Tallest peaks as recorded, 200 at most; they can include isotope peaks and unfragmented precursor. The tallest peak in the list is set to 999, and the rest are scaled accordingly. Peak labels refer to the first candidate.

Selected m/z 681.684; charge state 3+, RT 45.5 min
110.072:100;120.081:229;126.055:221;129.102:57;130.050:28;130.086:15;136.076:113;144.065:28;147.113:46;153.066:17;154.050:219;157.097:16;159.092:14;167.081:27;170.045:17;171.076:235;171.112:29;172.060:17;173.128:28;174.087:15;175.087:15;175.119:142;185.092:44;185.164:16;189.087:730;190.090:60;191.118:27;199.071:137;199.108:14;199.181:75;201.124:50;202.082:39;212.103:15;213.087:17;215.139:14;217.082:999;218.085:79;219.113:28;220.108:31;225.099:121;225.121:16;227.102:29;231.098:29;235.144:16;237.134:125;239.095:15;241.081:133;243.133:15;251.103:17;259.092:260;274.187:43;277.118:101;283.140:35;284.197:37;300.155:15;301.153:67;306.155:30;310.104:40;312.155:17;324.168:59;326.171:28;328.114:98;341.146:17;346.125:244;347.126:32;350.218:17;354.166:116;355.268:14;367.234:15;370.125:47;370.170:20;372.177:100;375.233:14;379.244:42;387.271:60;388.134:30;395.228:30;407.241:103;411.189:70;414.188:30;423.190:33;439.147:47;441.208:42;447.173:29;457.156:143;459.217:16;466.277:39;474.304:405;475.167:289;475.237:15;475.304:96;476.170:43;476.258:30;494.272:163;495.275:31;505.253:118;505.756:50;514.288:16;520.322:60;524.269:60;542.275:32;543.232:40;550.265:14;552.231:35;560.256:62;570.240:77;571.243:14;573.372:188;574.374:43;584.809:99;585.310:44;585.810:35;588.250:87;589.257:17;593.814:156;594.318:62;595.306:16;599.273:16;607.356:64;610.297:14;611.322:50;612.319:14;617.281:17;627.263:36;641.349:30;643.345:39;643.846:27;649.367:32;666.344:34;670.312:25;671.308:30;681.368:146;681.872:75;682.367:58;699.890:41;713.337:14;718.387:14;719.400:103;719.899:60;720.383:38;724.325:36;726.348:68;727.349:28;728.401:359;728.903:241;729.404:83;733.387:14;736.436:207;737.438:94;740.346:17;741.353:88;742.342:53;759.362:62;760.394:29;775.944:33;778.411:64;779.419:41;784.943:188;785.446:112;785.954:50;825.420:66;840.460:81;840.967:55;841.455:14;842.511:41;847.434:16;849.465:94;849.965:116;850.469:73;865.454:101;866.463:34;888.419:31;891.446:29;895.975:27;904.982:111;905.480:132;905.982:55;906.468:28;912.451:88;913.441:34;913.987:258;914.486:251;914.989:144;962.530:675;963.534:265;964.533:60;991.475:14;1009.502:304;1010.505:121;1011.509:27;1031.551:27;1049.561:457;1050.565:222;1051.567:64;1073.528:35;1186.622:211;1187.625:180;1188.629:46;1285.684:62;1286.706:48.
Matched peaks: 110.072 [immonium H], 136.076 [immonium Y], 157.097 [int. SP-CO], 167.081 [int. SP-H2O], 171.112 [int. LG], 173.128 [int. SL-CO], 175.119 [y1], 185.092 [int. SP], 189.087 [a2], 190.090 [a2 isotope], 199.071 [b2-H2O], 199.108 [int. PE-CO], 201.124 [int. SL], 215.139 [int. EL-CO], 217.082 [b2], 218.085 [b2 isotope], 225.099 [int. HS], 227.102 [int. PE], 231.098 [int. EE-CO], 237.134 [int. VH], 241.081 [int. EE-H2O], 243.133 [int. EL], 259.092 [int. EE], 274.187 [y2], 284.197 [int. LGL], 300.155 [int. ELG], 306.155 [int. VHS-H2O], 324.168 [int. VHS], 328.114 [b3-H2O], 346.125 [b3], 347.126 [b3 isotope], 350.218 [int. LVH], 354.166 [int. EEL-H2O], 370.125 [int. EEE-H2O], 372.177 [int. EEL], 387.271 [y3], 388.134 [int. EEE], 407.241 [int. GLVH], 447.173 [a4], 457.156 [b4-H2O], 474.304 [y4], 475.167 [b4], 475.304 [y4 isotope], 476.170 [b4 isotope], 560.256 [a5], 570.240 [b5-H2O], 571.243 [b5-H2O isotope], 573.372 [y5], 574.374 [y5 isotope], 584.809 [y10-H2O++], 585.310 [y10-H2O++ isotope], 585.810 [y10-H2O++ 2nd isotope], 588.250 [b5], 589.257 [b5 isotope], 593.814 [y10++], 594.318 [y10++ isotope], 627.263 [b6-H2O], 643.345 [y11++], 643.846 [y11++ isotope], 699.890 [y12++], 728.401 [y13++], 728.903 [y13++ isotope], 729.404 [y13++ 2nd isotope], 736.436 [y6], 737.438 [y6 isotope], 740.346 [b7-H2O], 775.944 [y14-H2O++], 784.943 [y14++], 785.446 [y14++ isotope], 785.954 [y14++ 2nd isotope], 840.460 [y15-H2O++], 840.967 [y15-H2O++ isotope], 849.465 [y15++], 849.965 [y15++ isotope], 850.469 [y15++ 2nd isotope], 904.982 [y16-H2O++], 905.480 [y16-H2O++ isotope], 905.982 [y16-H2O++ 2nd isotope], 913.987 [y16++], 914.486 [y16++ isotope], 914.989 [y16++ 2nd isotope], 962.530 [y8], 963.534 [y8 isotope], 964.533 [y8 2nd isotope], 1031.551 [y9-H2O], 1049.561 [y9], 1050.565 [y9 isotope], 1051.567 [y9 2nd isotope], 1186.622 [y10], 1187.625 [y10 isotope], 1188.629 [y10 2nd isotope], 1285.684 [y11]
Sequence: SEEELGLVHSPEYVSLVR
Est. probability: 99%
Modified residues: none | Chemical formula: C90H143N23O31 | Share of listed intensity explained: 68% | Species: Homo sapiens

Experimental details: The sample originates from Homo sapiens. For these spectra the fragmentation method was HCD.